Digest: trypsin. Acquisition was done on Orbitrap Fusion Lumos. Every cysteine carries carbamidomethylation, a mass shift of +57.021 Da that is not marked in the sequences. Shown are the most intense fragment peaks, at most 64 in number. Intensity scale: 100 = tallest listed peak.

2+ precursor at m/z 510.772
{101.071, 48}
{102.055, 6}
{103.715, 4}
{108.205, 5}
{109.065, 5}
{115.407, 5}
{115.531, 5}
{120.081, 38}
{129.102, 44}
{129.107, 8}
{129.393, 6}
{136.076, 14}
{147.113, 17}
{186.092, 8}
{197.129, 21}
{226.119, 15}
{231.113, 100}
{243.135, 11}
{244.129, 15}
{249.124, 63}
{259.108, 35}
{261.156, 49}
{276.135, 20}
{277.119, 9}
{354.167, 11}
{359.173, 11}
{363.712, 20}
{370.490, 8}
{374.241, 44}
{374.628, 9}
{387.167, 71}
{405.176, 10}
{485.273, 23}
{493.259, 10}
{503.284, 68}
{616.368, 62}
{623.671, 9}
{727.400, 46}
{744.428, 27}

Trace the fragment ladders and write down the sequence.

The uncharged mass of the precursor at m/z 510.772 (2+) is 1019.529 Da.

y series, read from the C-terminus, starting from water plus a proton (19.018):
y1 147.113: +128.095 = K
y2 261.156: +114.043 = N
y3 374.241: +113.085 = L/I
y4 503.284: +129.043 = E
y5 616.368: +113.084 = L/I
y6 744.428: +128.060 = Q
MH+ exceeds the last y ion by 276.11, corresponding to a gap consistent with E + F

With a proton (1.007) as the starting point, the b ladder from the N-terminus reads:
b2 277.119: +276.112 = a gap consistent with E + F
b3 405.176: +128.057 = Q

That gives [gap 276.112]QLELNK; these steps do not settle the rest. Read L as L or I.

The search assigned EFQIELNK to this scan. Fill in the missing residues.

The gap of 276.112 is EF, calculated 276.111.
Its calculated mass is 1019.529 Da, and the precursor gives 1019.529.

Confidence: 0.99
Fragment assignments: b3-18 387.167 | y4 503.284 | a2 249.124 | y5 616.368 | y2 261.156 | immonium Q 101.071 | y6-17 727.400 | y3 374.241 | y1-18 129.102 | immonium F 120.081 | b2-18 259.108 | y6 744.428 | y4-18 485.273 | y6-18^2+ 363.712 | FQ internal 276.135 | y1 147.113 | y2-17 244.129 | IE internal 243.135 | b3 405.176 | b2 277.119 | a1 102.055